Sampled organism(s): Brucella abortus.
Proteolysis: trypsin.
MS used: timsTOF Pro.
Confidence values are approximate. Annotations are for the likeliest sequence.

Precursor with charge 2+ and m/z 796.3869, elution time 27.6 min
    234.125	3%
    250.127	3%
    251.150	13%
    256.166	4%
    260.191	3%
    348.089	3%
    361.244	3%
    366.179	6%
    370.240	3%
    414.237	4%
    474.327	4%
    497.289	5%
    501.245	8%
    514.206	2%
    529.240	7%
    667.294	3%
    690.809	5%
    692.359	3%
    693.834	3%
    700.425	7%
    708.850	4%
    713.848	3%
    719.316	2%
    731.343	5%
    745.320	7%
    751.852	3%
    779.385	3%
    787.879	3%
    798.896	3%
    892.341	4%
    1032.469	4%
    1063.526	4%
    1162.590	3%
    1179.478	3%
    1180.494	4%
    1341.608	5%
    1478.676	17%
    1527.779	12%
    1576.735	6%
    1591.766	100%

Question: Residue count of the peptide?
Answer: Residue count: 13.

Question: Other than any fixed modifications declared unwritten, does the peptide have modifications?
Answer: Yes. To report: oxidation on M7.

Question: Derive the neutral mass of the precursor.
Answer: 1590.759 Da, from (m/z − 1.00728) × 2.

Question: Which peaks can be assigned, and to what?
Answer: y3 (361.24), y4 (474.33), y6 (700.43), y9 (1063.53), y11 (1341.61), y12 (1478.68), b2 (251.15), b3 (366.18), b4 (529.24), b6 (745.32), b7 (892.34), y10-CH4SO (1162.59), y12-NH3²⁺ (731.34), a4 (501.25), p-NH3²⁺ (787.88), p (1591.77)

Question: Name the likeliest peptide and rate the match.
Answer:
1) IHDYTDM(ox)PEITLK (99%)